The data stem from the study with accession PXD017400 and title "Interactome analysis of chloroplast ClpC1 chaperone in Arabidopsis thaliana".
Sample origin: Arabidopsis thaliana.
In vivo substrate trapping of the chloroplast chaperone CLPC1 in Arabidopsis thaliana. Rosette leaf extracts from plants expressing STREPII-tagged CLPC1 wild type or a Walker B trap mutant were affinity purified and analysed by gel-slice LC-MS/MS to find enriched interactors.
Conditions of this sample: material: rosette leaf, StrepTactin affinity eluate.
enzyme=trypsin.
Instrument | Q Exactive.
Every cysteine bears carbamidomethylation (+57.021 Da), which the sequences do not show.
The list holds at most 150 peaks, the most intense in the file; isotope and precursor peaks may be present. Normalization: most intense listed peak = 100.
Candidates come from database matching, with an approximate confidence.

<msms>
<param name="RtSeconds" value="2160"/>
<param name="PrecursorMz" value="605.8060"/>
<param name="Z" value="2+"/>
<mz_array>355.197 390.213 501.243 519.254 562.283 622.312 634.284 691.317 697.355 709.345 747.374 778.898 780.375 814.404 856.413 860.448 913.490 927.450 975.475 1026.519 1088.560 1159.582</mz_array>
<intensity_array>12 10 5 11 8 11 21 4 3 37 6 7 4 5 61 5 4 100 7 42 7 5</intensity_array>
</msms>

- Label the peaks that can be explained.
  [(622.31, "y4"), (709.35, "y5 +S"), (856.41, "y6 +F"), (927.45, "y7 +A"), (1026.52, "y8 +V"), (355.20, "b4")]

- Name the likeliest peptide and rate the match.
  SPVAFSWNRF (very strong, 99%)

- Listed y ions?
  y4, y5, y6, y7 and y8.

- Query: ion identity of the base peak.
  m/z 927.450: y7, the last 7 residues (AFSWNRF), charge 1+.

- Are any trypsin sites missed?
  The missed-cleavage count is 1, with no cut after R9.